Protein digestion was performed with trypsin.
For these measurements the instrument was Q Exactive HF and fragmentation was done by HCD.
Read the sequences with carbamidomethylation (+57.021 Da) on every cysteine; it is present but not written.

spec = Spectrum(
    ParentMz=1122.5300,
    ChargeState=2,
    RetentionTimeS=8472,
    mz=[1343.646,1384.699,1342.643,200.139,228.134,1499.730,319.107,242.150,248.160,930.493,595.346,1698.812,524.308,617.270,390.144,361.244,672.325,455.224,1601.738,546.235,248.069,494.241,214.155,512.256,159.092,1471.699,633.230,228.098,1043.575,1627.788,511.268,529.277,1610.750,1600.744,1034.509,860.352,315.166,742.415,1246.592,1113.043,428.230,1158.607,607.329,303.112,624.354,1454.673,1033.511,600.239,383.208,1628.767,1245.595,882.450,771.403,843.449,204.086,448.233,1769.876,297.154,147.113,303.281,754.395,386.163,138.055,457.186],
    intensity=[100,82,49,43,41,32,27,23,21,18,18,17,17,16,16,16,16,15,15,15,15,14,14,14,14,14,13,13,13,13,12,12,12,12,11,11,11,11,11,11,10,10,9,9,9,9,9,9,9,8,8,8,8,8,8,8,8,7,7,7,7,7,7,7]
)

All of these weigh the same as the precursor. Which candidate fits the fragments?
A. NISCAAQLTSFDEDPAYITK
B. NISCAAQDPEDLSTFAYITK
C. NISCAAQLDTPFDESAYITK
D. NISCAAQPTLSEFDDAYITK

B.

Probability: 99%
Peak labels:
1384.699	y12
200.139	a2
228.134	b2
1499.730	y13
319.107	internal-SCA
248.160	y2
930.493	y8
595.346	y5
1698.812	y15
524.308	y4
617.270	b6
390.144	internal-SCAA
361.244	y3
546.235	b5
248.069	internal-SC
1043.575	y9
1627.788	y14
1610.750	y14-NH3
860.352	b8
315.166	b3
742.415	y6
1158.607	y10
303.112	internal-CAA
600.239	b6-NH3
1769.876	y16
297.154	b3-H2O
147.113	y1
457.186	b4-H2O
Likely also present: QIWTLEQPPDEAGSAAVCLR [z=2] - b2 242.150, b3 428.230, y3 448.233, b4 529.277, b6 771.403, y10 1033.511, y12 1245.595, y13 1342.643